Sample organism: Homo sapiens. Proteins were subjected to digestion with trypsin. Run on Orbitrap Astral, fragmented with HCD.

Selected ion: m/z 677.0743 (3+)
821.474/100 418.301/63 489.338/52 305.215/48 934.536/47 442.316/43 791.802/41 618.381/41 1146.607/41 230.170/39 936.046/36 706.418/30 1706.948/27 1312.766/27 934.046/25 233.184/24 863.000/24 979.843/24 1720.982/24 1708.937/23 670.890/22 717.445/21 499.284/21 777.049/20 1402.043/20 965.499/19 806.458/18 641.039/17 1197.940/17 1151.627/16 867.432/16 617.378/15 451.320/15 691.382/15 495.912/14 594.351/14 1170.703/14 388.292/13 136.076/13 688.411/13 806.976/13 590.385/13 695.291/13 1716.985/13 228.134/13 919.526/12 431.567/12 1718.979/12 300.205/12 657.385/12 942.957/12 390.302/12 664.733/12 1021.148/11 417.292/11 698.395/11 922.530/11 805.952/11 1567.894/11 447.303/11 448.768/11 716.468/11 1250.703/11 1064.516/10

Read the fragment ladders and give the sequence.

The precursor has m/z 677.0743 and charge 3+, which gives a neutral mass of 2028.201 Da.

y-ion ladder, read starting at the C-terminus, from H2O plus a proton (19.018):
y1 451.320: +432.302 = K(+304.21)
y? 1170.703: +719.383 = a gap (residues unknown)
y? 1312.766: +142.063 = tentatively A + A
Subtract the last y ion from the whole peptide (MH+): 716.44 = a gap (residues unknown)

b ions in order from the N-terminus, measured from a proton (1.007):
b1 418.301: +417.294 = L/I with the terminal +304.21
b2 489.338: +71.037 = A
b3 618.381: +129.043 = E
b4 717.445: +99.064 = V
b? 1146.607: +429.162 = a gap (residues unknown)
Gap between the last b ion and the whole peptide (MH+, less water): 864.59 = tentatively K(+304.21) + K(+304.21)

Across the two ladders, b 1146.607 to the complement of y 1170.703: 287.09 = a gap (residues unknown)
Across the two ladders, b 1146.607 to the complement of y 451.320: 432.29 = K(+304.21)

What the steps support is [TMTpro]-LAEV[142.063 Da][287.09 Da]K[TMTpro]K[TMTpro]; they leave the rest open. Read L as L or I.

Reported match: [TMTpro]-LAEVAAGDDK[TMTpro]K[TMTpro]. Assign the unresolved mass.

142.063: AA, 142.074 by calculation
287.09: GDD, 287.075 by calculation
Calculated mass 2028.204 Da; observed 2028.201 Da.

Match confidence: confident
Assignments:
- intact tag, 305.22
- a1, 390.30
- b1, 418.30
- y2(2+), 442.32
- y1, 451.32
- b2, 489.34
- a3, 590.39
- b3, 618.38
- y8(2+), 706.42
- b4, 717.45
- y10(2+), 806.46
- b9, 1146.61
- y5, 1170.70
- y7, 1312.77